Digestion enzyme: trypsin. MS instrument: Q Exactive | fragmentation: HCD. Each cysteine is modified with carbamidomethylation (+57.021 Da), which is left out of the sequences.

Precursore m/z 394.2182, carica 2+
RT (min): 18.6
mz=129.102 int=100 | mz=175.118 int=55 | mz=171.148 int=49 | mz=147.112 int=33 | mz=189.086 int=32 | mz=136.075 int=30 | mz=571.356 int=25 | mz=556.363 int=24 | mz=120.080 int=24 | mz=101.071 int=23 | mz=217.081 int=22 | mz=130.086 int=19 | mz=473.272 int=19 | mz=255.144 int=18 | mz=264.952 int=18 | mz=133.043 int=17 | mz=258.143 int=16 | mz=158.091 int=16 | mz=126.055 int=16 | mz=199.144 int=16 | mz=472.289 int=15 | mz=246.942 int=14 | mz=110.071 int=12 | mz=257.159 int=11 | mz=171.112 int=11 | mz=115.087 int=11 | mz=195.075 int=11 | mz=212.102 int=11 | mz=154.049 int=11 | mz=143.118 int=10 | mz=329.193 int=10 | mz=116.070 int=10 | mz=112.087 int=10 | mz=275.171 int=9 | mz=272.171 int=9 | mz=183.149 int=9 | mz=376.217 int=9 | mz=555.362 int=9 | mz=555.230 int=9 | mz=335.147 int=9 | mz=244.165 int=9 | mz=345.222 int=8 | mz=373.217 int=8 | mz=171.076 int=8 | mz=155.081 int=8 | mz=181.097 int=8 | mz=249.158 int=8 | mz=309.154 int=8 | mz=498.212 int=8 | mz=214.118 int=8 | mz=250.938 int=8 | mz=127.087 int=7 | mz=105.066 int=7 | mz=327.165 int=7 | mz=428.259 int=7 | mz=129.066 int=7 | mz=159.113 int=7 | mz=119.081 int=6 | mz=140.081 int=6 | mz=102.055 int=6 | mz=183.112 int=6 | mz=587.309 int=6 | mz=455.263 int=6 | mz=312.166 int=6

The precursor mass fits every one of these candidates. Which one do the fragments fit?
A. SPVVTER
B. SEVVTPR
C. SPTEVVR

Best fit: B
Matches among the b and y ions: 1 for A, 6 for B and 1 for C.

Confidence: 0.99
Fragment ions: 175.12 y1, 189.09 a2, 571.36 y5, 217.08 b2, 255.14 y2-NH3, 158.09 y1-NH3, 472.29 y4, 112.09 imm. R-NH3, 272.17 y2, 373.22 y3, 102.06 imm. E, 455.26 y4-NH3